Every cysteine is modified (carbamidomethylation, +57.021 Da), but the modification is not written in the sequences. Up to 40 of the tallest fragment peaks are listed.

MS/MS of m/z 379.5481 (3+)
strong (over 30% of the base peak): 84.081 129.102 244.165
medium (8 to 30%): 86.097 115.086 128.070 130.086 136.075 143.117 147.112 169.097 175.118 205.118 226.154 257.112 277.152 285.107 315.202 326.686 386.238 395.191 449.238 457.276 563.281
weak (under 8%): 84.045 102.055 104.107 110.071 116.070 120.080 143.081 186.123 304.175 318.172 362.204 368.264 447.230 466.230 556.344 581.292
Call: (+26)-EEKPAVAAAPK [probable, 85%]; something else [unlikely, 15%]
Modifications: an acetaldehyde adduct on the N-terminus
Monoisotopic mass: 1135.6237 Da
Bond coverage: 7 of 10
Protein: Alpha-crystallin B chain (Cryab, P23927)
Location: 164-174
Observed mass: 1135.622 Da
Residues the ladder does not order: E1-E2, K3-A5
What each peak is:
- 84.045: immonium E-H2O
- 84.081: immonium K-NH3
- 102.055: immonium E
- 115.086: internal-AA-CO
- 128.070: a1
- 129.102: y1-H2O
- 130.086: y1-NH3
- 143.081: internal-AA
- 147.112: y1
- 169.097: internal-PA
- 226.154: y2-H2O
- 244.165: y2
- 257.112: a2
- 285.107: b2
- 315.202: y3
- 386.238: y4
- 395.191: b3-H2O
- 457.276: y5
- 556.344: y6
- 563.281: b5-H2O
- 581.292: b5

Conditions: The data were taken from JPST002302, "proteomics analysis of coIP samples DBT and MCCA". The sample originates from Mus musculus. The sample: genotype: wild type; treatment: anti-MCCA antibody pull-down. The peptides result from digestion with trypsin. Note that the data were acquired on Q Exactive with HCD fragmentation.